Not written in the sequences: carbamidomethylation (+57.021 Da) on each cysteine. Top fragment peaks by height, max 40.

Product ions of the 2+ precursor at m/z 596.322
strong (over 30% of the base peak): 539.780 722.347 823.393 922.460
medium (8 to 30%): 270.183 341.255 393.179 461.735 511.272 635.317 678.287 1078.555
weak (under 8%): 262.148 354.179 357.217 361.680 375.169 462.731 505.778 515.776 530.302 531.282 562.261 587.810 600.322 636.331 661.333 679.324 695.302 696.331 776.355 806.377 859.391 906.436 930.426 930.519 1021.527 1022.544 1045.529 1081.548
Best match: IGVVTSNKMDK (near certain)
Elemental formula: C50H90N14O17S
Calculated monoisotopic mass: 1190.6329 Da
Bonds covered: 9 of 10
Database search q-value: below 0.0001
Neutral mass: 1190.629 Da
Peak identities: 823.39 [y7], 922.46 [y8], 539.78 [y10 2+], 722.35 [y6], 461.74 [y8 2+], 1078.56 [y10], 511.27 [y9 2+], 270.18 [b3], 393.18 [y3], 635.32 [y5], 587.81 [precursor-NH3 2+], 1021.53 [y9], 806.38 [y7-NH3], 1045.53 [b10], 375.17 [y3-H2O], 930.52 [b9], 361.68 [y6 2+]

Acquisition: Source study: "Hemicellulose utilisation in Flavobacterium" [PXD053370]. Species: Flavobacterium sp. F52. Recorded for this sample: material: whole cells; medium: minimal A medium with glucose. Proteins were proteolysed with trypsin. Analysis was carried out on Orbitrap Fusion.